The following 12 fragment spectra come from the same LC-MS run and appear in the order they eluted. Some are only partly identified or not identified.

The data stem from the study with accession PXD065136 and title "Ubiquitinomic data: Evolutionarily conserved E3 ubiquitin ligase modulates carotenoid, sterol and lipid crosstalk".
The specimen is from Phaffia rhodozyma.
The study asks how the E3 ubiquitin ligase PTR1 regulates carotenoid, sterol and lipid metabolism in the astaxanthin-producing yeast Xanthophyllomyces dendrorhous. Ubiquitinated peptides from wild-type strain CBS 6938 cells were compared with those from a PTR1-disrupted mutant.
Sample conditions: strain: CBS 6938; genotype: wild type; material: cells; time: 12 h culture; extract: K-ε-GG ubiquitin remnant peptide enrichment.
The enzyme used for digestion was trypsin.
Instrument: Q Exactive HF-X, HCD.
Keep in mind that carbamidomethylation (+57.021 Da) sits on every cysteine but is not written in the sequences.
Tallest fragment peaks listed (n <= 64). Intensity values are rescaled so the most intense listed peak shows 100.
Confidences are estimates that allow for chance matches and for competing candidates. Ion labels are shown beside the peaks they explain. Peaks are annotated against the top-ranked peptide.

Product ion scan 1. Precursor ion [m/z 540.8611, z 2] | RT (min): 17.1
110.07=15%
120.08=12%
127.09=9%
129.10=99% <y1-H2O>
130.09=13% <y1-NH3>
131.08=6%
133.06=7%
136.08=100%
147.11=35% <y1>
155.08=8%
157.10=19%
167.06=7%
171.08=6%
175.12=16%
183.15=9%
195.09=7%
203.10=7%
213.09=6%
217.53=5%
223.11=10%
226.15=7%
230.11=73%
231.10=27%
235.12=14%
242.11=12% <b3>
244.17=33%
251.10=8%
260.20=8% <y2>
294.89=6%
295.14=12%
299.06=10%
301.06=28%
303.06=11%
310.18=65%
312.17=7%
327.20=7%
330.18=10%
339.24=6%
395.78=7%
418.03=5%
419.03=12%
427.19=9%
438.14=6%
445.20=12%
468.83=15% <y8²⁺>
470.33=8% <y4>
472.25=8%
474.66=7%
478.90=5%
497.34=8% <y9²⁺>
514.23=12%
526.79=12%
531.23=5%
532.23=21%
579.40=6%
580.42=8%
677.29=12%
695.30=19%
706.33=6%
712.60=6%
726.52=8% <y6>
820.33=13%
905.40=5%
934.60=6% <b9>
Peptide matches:
1) SGPIKKPIIK - 0.90
Calculated mass: 1079.7067 Da; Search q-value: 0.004; Protein's organism: Phaffia rhodozyma; Order not shown by the fragments: P7-I8

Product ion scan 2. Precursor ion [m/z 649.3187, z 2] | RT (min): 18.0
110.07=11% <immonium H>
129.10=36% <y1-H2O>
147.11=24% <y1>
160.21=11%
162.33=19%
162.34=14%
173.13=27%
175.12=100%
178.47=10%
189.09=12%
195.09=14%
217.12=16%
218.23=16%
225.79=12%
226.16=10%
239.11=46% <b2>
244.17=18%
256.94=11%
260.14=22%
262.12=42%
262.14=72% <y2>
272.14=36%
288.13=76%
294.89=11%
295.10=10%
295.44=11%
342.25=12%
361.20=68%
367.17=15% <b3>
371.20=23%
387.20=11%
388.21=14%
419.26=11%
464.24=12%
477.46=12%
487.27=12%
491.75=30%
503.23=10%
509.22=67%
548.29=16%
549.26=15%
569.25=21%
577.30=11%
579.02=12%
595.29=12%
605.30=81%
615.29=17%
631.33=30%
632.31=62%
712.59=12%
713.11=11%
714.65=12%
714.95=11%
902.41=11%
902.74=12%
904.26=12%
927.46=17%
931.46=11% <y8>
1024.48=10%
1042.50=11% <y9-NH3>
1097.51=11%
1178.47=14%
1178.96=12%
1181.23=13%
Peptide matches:
1) THQHTGINFDK - 0.90
Calculated mass: 1296.6211 Da; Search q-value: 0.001; Protein's organism: Phaffia rhodozyma; Order not shown by the fragments: T1-H2, H4-F9

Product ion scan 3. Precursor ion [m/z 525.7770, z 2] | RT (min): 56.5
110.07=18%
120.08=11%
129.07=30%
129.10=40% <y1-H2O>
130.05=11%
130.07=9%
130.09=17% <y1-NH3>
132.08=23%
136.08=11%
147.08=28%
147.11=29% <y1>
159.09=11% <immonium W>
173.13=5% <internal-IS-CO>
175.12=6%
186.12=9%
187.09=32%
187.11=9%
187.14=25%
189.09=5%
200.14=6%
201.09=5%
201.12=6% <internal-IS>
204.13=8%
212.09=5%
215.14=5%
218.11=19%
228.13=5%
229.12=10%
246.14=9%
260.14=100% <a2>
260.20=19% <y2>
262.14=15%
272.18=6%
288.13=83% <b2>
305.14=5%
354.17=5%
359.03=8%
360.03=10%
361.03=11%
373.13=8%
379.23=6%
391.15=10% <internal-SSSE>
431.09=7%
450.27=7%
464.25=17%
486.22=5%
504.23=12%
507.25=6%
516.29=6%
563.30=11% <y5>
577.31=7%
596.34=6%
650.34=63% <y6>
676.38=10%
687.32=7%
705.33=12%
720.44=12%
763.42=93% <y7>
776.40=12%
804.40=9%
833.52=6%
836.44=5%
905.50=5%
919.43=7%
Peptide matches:
1) TWISSSEIK - 0.99
Calculated mass: 1049.5393 Da; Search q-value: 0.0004; Protein's organism: Phaffia rhodozyma; Order not shown by the fragments: T1-W2, S5-E7

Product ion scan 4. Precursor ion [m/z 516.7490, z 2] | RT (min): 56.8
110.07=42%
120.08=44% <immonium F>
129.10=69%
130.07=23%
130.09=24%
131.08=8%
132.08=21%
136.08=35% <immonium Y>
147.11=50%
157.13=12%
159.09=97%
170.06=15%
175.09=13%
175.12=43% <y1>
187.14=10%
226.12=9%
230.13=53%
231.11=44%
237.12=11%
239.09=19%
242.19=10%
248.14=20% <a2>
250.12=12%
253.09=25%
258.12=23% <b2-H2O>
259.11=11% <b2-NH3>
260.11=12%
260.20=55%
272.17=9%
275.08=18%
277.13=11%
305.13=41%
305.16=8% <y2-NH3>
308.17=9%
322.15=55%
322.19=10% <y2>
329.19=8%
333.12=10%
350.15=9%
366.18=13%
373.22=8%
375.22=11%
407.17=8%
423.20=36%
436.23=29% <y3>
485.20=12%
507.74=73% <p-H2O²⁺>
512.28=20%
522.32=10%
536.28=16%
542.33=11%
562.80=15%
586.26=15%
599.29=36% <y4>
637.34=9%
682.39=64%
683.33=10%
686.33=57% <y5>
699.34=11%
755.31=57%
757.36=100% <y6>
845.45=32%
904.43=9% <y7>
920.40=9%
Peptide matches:
1) QFASYNFR - 0.99
Calculated mass: 1031.4825 Da; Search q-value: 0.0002; Protein's organism: Phaffia rhodozyma; Order not shown by the fragments: none

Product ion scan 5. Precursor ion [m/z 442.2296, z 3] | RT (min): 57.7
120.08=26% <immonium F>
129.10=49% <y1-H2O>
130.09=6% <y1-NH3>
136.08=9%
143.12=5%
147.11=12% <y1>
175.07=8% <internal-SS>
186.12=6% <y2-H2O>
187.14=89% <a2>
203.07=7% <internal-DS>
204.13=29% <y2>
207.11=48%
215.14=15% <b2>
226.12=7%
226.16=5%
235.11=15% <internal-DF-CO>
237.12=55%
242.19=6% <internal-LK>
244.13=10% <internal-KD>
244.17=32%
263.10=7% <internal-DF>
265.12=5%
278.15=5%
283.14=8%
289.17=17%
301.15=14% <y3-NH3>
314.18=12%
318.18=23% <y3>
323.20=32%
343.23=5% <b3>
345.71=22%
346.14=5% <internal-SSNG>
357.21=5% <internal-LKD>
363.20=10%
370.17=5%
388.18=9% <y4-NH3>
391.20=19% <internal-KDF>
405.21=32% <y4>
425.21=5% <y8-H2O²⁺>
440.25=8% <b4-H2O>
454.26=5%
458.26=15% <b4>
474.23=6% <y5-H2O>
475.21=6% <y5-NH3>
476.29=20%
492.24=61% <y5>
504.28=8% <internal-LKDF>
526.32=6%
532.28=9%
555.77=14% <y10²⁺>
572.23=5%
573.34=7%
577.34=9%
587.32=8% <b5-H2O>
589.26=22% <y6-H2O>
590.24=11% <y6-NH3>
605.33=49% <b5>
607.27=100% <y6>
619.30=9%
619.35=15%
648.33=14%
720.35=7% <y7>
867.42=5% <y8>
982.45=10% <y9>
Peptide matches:
1) TLKDFLDSSNGK - 0.99
Calculated mass: 1323.6670 Da; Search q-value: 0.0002; Protein's organism: Phaffia rhodozyma; Order not shown by the fragments: T1-L2

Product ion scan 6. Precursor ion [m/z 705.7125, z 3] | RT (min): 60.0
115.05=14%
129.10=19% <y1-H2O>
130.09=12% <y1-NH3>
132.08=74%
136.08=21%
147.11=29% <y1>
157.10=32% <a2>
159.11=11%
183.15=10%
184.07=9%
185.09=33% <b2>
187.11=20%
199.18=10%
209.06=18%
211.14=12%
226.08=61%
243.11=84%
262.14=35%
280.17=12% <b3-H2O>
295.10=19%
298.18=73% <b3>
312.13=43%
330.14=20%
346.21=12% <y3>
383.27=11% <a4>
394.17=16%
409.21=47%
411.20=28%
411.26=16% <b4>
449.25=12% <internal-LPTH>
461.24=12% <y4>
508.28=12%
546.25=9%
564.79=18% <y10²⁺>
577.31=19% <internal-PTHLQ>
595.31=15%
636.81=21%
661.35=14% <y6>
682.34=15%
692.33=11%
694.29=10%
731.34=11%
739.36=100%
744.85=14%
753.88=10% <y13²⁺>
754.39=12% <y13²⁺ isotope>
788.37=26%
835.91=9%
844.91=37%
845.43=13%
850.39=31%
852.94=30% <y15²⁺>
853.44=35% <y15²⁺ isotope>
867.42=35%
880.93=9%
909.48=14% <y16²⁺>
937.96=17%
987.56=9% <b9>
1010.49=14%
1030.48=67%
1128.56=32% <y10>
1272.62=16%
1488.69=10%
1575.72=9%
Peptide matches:
1) SPLLPTHLQPNQQTVDQAK - 0.99
Calculated mass: 2114.1120 Da; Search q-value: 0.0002; Protein's organism: Phaffia rhodozyma; Order not shown by the fragments: S1-P2, P5-T6, H7-Q9, P10-Q13, T14-V15, Q17-A18

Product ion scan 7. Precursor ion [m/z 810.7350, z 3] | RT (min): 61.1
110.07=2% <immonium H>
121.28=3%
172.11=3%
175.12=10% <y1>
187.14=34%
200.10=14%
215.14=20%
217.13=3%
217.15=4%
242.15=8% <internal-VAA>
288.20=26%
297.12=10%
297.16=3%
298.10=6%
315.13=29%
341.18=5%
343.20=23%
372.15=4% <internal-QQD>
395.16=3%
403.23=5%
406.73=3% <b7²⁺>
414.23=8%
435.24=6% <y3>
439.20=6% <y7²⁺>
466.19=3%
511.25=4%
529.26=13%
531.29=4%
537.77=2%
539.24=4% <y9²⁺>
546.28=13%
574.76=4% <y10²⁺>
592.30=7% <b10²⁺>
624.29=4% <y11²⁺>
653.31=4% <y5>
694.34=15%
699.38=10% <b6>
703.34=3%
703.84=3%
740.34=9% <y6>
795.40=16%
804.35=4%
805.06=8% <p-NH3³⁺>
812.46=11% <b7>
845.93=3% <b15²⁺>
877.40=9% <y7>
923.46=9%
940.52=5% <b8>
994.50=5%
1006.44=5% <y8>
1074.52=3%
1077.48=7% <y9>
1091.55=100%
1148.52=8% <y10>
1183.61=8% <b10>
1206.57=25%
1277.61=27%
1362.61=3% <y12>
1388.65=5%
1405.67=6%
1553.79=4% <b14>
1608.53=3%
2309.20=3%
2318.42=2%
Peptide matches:
1) TRQEALIQQDVAAEHSSMPYR - 0.99
Calculated mass: 2429.1758 Da; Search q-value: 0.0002; Protein's organism: Phaffia rhodozyma; Order not shown by the fragments: T1-L6, S17-M18, P19-Y20
Likely interfering peptide: TLQADPAQTYQDIR, 2+, precursor 810.41. Ions: b2 215.14, y2 288.20, b3 343.20, y3 403.23, b4 414.23, b5 529.26, y4 531.29, y6 795.40, y7 923.46, y8 994.50, y9 1091.55, y10 1206.57, y11 1277.61, y12 1405.67

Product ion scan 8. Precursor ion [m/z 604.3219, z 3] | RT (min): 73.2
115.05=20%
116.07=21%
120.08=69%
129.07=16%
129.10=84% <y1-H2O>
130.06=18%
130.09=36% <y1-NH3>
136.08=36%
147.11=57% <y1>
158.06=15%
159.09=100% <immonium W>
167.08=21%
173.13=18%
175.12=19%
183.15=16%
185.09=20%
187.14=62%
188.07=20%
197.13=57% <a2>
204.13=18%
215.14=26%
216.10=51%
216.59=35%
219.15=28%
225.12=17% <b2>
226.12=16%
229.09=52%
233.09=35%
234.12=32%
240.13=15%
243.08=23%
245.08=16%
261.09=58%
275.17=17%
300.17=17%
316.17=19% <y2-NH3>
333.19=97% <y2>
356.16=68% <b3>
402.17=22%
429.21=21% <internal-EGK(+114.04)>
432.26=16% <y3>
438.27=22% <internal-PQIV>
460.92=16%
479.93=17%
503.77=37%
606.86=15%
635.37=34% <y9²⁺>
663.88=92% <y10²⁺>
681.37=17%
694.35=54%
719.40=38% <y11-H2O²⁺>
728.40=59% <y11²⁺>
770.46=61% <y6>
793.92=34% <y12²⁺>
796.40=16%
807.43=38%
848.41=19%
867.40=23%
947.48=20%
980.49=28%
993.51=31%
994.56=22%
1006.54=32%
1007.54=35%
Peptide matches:
1) (-17.03)-QLMEGK(+114.04)EKPQIVWK - 0.55
2) (-17.03)-QLMEGKEK(+114.04)PQIVWK - 0.40
The fragments leave the site open.
Protein's organism: Phaffia rhodozyma

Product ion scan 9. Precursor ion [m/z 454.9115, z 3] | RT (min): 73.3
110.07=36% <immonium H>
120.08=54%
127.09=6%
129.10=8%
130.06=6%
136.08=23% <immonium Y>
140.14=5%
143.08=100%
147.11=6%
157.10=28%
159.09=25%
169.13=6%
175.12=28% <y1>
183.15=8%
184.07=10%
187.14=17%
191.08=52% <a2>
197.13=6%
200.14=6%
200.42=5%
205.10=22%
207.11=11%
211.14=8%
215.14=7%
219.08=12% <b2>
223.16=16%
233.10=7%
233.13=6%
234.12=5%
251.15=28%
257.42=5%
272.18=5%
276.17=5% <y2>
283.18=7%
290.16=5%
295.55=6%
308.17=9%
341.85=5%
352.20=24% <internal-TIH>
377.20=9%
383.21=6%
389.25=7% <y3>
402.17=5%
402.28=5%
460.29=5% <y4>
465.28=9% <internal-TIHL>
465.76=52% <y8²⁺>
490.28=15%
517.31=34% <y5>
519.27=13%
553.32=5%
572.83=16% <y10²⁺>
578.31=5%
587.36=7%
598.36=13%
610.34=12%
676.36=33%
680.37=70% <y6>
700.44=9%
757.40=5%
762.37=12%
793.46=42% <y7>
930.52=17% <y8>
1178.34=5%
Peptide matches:
1) SMTIHLYGALTR - 0.99
Calculated mass: 1361.7126 Da; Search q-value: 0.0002; Protein's organism: Phaffia rhodozyma; Order not shown by the fragments: S1-M2, T3-I4

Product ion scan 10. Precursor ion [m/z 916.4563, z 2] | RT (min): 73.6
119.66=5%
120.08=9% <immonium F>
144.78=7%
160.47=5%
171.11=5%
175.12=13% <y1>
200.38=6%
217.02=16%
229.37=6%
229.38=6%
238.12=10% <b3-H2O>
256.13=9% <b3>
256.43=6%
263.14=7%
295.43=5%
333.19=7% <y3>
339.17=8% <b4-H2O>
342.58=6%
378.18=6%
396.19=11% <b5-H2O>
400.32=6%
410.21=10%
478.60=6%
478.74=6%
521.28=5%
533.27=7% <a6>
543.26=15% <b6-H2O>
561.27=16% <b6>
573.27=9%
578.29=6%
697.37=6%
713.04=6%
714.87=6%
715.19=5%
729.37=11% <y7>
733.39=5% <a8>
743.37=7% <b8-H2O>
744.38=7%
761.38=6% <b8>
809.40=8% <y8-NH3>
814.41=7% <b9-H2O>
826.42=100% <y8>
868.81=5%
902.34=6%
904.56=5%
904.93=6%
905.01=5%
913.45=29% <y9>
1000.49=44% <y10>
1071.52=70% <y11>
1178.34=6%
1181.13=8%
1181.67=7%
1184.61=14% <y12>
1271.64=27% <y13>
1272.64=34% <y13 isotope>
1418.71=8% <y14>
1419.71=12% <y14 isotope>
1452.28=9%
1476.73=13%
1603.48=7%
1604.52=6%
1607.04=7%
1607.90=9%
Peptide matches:
1) TGPTGFSIASSPPPAMASR - 0.99
Calculated mass: 1830.8934 Da; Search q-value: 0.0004; Protein's organism: Phaffia rhodozyma; Order not shown by the fragments: T1-P3, T4-G5, P13-M16, A17-S18

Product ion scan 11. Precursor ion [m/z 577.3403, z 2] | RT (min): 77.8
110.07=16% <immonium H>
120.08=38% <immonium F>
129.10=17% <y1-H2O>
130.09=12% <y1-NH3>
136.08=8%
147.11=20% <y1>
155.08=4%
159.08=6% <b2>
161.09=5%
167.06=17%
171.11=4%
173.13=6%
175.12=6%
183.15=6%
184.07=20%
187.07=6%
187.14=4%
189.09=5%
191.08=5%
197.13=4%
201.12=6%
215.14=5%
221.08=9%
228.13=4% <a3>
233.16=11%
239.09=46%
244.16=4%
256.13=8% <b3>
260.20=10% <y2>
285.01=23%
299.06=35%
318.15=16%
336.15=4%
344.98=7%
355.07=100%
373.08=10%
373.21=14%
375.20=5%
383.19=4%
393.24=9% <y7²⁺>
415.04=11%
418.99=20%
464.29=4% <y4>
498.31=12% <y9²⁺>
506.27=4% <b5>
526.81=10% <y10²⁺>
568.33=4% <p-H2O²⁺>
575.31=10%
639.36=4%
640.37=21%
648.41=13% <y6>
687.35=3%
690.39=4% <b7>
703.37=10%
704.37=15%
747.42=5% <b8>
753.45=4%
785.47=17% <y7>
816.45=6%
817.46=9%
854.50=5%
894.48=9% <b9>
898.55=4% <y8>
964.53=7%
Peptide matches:
1) TGPLHALGFLK - 0.99
Calculated mass: 1152.6655 Da; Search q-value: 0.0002; Protein's organism: Phaffia rhodozyma; Order not shown by the fragments: A6-L7
Likely interfering peptide: STFLQSIAER, 2+, precursor 576.31. Ions: y1 175.12, b2 189.09, b3 336.15, y3 375.20, y5 575.31, y6 703.37, y7 816.45

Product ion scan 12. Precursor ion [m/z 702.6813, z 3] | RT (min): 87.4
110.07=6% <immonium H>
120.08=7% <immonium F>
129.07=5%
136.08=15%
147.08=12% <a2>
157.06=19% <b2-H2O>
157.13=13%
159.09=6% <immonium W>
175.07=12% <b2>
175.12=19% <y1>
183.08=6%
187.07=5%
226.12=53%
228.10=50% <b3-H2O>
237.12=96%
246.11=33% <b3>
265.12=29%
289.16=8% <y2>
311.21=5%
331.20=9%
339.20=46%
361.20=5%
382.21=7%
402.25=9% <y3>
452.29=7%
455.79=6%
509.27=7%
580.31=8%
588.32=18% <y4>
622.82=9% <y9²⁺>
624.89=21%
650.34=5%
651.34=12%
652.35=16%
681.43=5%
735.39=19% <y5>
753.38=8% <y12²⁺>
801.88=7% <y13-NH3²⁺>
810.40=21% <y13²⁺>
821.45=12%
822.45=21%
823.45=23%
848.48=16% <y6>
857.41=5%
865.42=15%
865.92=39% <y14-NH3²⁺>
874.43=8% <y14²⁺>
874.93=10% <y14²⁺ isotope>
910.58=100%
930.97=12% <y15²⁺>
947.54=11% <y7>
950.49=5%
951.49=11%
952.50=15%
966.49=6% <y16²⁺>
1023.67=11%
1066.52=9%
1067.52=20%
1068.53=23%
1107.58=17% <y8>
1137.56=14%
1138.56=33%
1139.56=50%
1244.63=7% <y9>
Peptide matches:
1) SSAIQNGGFHCVLFWINR - 0.99
Calculated mass: 2105.0265 Da; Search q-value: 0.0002; Protein's organism: Phaffia rhodozyma; Order not shown by the fragments: G7-F9